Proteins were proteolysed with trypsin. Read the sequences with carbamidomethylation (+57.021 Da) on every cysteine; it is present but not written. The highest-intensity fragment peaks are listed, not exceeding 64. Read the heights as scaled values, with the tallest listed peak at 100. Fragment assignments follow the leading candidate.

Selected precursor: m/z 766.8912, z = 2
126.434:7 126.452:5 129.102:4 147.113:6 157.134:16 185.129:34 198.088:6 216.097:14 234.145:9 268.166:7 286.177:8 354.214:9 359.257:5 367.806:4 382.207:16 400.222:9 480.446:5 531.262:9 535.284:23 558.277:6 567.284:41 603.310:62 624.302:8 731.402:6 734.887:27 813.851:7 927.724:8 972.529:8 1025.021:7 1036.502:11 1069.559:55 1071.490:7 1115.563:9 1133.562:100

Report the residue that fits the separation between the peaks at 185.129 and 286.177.
That is a gap of 101.048, so it matches threonine (T) (residue mass 101.048).

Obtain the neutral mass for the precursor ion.
1531.768 Da, found by subtracting 1.00728 from the m/z and multiplying the difference by 2.

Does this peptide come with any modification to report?
Yes: oxidation on M8.

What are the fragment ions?
y1-H2O 129.102, y1 147.113, a2 157.134, b2 185.129, int TN-H2O 198.088, int TN 216.097, y2 234.145, b3-H2O 268.166, b3 286.177, int KPAG 354.214, b4-H2O 382.207, b4 400.222, int PGTM[Oxidation]K 531.262, y12-CH4SO^2 535.284, y12-H2O^2 558.277, y12^2 567.284, y7 603.310, y13^2 624.302, y8 731.402, p-CH4SO^2 734.887, y11 1036.502, y12-CH4SO 1069.559, y12 1133.562

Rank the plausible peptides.
LATNPGTM[Oxidation]KPAGGSSK
Estimated confidence: 0.95

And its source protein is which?
Uncharacterized protein (SMACR_00711, A0A8S8ZSX0), residues 153 to 168.

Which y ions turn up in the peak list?
y1, y2, y7, y8, y11, y12 and y13.

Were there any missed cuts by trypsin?
No, none.

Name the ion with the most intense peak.
That's y12 at m/z 1133.562, in other words the last 12 residues (PGTMKPAGGSSK), charge 1+.